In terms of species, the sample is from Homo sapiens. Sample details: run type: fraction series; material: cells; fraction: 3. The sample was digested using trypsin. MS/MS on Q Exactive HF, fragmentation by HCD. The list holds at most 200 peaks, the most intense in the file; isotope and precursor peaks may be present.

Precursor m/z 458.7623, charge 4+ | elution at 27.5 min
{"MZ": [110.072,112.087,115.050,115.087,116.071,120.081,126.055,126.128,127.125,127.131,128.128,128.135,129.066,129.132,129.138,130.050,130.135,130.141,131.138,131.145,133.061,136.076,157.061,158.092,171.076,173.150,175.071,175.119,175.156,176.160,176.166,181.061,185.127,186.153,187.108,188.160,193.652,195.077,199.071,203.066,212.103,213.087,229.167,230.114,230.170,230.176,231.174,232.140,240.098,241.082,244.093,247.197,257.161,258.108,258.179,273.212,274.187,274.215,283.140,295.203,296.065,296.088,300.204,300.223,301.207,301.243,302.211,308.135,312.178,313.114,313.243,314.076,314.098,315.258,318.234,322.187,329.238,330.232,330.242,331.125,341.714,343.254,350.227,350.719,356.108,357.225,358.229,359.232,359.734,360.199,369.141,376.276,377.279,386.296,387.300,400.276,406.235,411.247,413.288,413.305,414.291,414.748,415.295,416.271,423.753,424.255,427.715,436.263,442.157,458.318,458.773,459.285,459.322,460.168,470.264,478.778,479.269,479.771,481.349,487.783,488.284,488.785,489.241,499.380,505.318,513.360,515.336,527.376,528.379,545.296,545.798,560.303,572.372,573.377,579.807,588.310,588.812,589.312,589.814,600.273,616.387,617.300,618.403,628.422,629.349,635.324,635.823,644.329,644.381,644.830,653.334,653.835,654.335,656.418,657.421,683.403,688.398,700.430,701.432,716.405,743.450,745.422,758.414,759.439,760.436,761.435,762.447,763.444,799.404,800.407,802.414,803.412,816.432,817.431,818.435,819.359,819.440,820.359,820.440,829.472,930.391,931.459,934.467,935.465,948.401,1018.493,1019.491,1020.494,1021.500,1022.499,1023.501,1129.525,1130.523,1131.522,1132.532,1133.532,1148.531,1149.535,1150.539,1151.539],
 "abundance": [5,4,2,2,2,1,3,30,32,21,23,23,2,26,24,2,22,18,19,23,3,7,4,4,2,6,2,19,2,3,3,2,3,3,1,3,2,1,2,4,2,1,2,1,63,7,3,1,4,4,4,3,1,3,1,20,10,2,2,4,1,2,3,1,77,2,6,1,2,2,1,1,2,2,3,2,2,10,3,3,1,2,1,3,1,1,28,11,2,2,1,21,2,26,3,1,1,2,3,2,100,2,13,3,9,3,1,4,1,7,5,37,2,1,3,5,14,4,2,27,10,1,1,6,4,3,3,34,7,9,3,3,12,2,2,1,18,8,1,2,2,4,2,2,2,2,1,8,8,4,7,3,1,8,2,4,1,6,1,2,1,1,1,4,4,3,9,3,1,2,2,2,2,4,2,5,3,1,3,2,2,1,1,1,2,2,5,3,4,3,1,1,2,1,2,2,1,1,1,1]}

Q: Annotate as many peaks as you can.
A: [(376.28, "y1"), (295.20, "y3++"), (423.75, "y5++"), (487.78, "y6++"), (545.30, "y7++"), (588.81, "y8++"), (653.33, "y9++"), (301.21, "b1"), (414.29, "b2"), (527.38, "b3"), (656.42, "b4"), (743.45, "b5"), (258.18, "y2-NH3++"), (572.37, "y3-NH3"), (700.43, "y4-NH3"), (350.72, "y4-NH3++"), (829.47, "y5-NH3"), (414.75, "y5-H2O++"), (478.78, "y6-H2O++"), (479.27, "y6-NH3++"), (579.81, "y8-H2O++"), (644.33, "y9-H2O++"), (273.21, "a1"), (386.30, "a2"), (499.38, "a3"), (628.42, "a4"), (175.07, "internal-SD-CO"), (203.07, "internal-SD"), (230.11, "internal-QE-CO"), (240.10, "internal-QE-H2O"), (244.09, "internal-DQ"), (258.11, "internal-QE"), (313.11, "internal-SDQ-H2O"), (331.13, "internal-SDQ"), (460.17, "internal-ESDQ"), (112.09, "R-NH3 immonium"), (230.17, "whole tag"), (126.13, "tag reporter"), (127.13, "tag reporter"), (127.13, "tag reporter"), (128.13, "tag reporter"), (128.14, "tag reporter"), (129.13, "tag reporter"), (129.14, "tag reporter"), (130.14, "tag reporter"), (130.14, "tag reporter"), (131.14, "tag reporter"), (131.15, "tag reporter"), (231.17, "whole tag iso1"), (274.22, "a1 iso1"), (302.21, "b1 iso1"), (377.28, "y1 iso1"), (387.30, "a2 iso1"), (415.30, "b2 iso1"), (424.26, "y5++ iso1"), (479.77, "y6-NH3++ iso1"), (488.28, "y6++ iso1"), (488.79, "y6++ iso2"), (528.38, "b3 iso1"), (545.80, "y7++ iso1"), (573.38, "y3-NH3 iso1"), (589.31, "y8++ iso1"), (589.81, "y8++ iso2"), (644.83, "y9-H2O++ iso1"), (653.84, "y9++ iso1"), (654.34, "y9++ iso2"), (657.42, "b4 iso1"), (701.43, "y4-NH3 iso1")]

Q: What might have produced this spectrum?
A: (+229.16)-AIIESDQEQGRK(+229.16) 99%

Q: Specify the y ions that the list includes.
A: y1, y3, y5, y6, y7, y8 and y9.

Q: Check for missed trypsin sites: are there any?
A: The chain stayed uncut after R11, which makes 1.